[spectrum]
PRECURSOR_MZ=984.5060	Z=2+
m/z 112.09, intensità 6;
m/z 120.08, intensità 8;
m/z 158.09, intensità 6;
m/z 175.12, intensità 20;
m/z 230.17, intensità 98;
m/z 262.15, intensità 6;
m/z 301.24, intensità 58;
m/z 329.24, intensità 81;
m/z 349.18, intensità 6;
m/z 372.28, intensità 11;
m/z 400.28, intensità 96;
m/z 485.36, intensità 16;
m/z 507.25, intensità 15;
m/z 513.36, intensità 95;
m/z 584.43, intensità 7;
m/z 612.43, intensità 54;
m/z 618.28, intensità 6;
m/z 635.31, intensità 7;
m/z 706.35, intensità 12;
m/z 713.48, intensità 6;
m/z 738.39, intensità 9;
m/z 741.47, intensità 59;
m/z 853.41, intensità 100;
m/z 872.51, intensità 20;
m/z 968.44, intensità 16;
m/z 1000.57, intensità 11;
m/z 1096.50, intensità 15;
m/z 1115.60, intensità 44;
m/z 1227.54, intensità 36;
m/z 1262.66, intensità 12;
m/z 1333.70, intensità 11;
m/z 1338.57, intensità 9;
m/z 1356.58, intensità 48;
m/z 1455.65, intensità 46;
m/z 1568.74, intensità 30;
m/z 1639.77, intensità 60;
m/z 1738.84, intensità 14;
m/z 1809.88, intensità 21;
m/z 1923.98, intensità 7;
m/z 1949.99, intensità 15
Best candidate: (+229.16)-VALVEMQDFAQGTSSR (confident, 99%)
Formula: C81[13C]4H139N22[15N]O28S
Calculated mass: 1966.9985 Da
Error: -0.5 ppm
Intensity explained: 95%
Backbone bonds with an ion: 14 of 15
Protein: Aerobic glycerol-3-phosphate dehydrogenase (glpD, Q99UH2)
Location: 45-60
Protein's organism: Staphylococcus aureus
Precursor neutral mass: 1966.997 Da
Explained peaks:
m/z 112.09: immonium R-NH3
m/z 120.08: immonium F
m/z 158.09: y1-NH3
m/z 175.12: y1
m/z 230.17: tag ion
m/z 262.15: y2
m/z 301.24: a1
m/z 329.24: b1
m/z 349.18: y3
m/z 372.28: a2
m/z 400.28: b2
m/z 485.36: a3
m/z 507.25: y5
m/z 513.36: b3
m/z 584.43: a4
m/z 612.43: b4
m/z 618.28: y6-NH3
m/z 635.31: y6
m/z 706.35: y7
m/z 713.48: a5
m/z 741.47: b5
m/z 853.41: y8
m/z 872.51: b6
m/z 968.44: y9
m/z 1000.57: b7
m/z 1096.50: y10
m/z 1115.60: b8
m/z 1227.54: y11
m/z 1262.66: b9
m/z 1333.70: b10
m/z 1338.57: y12-H2O
m/z 1356.58: y12
m/z 1455.65: y13
m/z 1568.74: y14
m/z 1639.77: y15

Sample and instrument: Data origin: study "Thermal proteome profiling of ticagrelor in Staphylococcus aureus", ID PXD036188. The sample material stems from Staphylococcus aureus. Sample details: tmt mix: ticagrelor doses and temperatures (2D thermal proteome profiling). Digest: trypsin. Run on Q Exactive.